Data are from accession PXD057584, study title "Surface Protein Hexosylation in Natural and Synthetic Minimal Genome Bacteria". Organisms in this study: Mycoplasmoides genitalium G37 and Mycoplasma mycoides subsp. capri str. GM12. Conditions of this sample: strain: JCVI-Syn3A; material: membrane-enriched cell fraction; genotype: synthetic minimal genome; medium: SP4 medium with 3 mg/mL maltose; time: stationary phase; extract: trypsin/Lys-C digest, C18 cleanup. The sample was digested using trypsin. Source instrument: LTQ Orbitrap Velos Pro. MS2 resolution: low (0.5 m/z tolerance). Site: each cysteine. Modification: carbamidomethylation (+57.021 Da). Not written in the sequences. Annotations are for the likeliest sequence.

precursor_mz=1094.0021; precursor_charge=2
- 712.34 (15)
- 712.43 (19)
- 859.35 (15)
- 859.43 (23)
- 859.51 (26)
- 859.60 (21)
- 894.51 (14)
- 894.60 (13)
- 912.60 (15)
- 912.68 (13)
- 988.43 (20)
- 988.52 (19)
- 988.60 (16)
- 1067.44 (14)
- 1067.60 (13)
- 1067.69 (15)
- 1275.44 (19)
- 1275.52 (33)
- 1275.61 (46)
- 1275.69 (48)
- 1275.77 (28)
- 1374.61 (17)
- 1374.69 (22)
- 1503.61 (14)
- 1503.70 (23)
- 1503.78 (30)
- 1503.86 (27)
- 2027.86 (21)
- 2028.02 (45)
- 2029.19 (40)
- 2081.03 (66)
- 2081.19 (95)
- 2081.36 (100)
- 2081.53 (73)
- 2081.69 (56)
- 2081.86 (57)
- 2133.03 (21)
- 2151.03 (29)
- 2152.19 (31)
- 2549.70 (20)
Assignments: 712.43 is y7 | 859.51 is y8 | 894.51 is b9-H2O | 912.60 is b9 | 988.43 is y9 | 1275.69 is y11 | 1374.69 is y12 | 1503.78 is y13
Matches:
  GTPTVEVEVWTEFGGYGCAK (90%)
PTMs: only the fixed ones; Formula: C98H143N23O32S; Monoisotopic mass: 2185.9990 Da; Mass error: -4.3 ppm; Share of listed intensity explained: 16%; Bond coverage: 6 of 19; Precursor neutral mass: 2185.990 Da; Residues the ladder does not order: G1-V7, W10-T11, G14-K20